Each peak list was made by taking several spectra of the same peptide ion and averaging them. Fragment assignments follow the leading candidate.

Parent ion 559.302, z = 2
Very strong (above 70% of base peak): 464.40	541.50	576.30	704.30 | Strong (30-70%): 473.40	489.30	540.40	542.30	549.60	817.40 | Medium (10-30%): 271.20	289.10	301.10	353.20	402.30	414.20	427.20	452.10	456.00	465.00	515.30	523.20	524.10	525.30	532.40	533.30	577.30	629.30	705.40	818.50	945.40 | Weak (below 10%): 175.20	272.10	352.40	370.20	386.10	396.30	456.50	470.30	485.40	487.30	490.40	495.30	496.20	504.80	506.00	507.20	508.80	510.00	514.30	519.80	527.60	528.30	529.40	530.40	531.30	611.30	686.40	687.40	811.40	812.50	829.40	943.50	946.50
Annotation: y1 = 175.20 | y2-H2O = 271.20 | y2 = 289.10 | b3 = 301.10 | b4-H2O = 396.30 | y3 = 402.30 | b4 = 414.20 | y8-H2O++ = 464.40 | y8++ = 473.40 | y4 = 489.30 | y4 M+1 = 490.40 | y9++ = 508.80 | a5 = 514.30 | y5 = 576.30 | y5 M+1 = 577.30 | b6-H2O = 611.30 | b6 = 629.30 | y6 = 704.30 | y6 M+1 = 705.40 | b8-H2O = 811.40 | y7 = 817.40 | y7 M+1 = 818.50 | b8 = 829.40 | b9 = 943.50 | y8 = 945.40 | y8 M+1 = 946.50
Hits: {"TAQLQSSLNR": "very high, 99%"}
Formula: C45H80N16O17; Calculated monoisotopic mass: 1116.5887 Da; Matched intensity: 53%; Protein match: Ribosomal RNA-processing protein 15 (rrp15, Q9UTD7); Location: 167-176; Residues the ladder does not order: none

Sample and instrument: In terms of species, the sample is from Schizosaccharomyces pombe. How were the ions fragmented? By CID. Fragment m/z values are accurate only to about 0.5.